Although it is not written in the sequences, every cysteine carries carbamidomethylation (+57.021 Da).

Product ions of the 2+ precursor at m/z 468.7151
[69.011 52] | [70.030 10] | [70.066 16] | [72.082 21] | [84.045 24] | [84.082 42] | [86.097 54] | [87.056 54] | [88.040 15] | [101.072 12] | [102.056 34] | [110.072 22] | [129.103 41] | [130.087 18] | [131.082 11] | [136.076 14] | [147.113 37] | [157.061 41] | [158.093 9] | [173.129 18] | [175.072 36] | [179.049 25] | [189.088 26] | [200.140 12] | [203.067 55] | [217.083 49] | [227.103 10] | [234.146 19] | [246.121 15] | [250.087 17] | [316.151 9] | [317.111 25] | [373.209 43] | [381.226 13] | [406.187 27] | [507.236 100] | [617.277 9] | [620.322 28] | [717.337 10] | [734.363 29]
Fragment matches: [(179.049, "y1"), (250.087, "y2"), (406.187, "y3"), (507.236, "y4"), (620.322, "y5"), (734.363, "y6"), (203.067, "b2"), (317.111, "b3"), (717.337, "y6-NH3"), (175.072, "a2"), (86.097, "imm(L/I)"), (87.056, "imm(N)"), (88.040, "imm(D)")]
Interpretation: SDNLTRAC 0.99
Modifications: only the fixed ones; Calculated mass: 935.4131 Da; Precursor mass error: +2.7 ppm; Cleavages seen: 6 of 7; Source protein: Omega-amidase NIT2 (Nit2, Q9JHW2); Protein positions: 18-25; Neutral mass: 935.416 Da

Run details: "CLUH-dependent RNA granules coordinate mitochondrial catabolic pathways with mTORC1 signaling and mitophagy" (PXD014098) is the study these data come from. Organism(s): Mus musculus. The sample: material: primary hepatocytes; genotype: liver-specific Cluh knockout. Protease for the digest: trypsin. The measurements used Q Exactive as the mass spectrometer and HCD for fragmentation.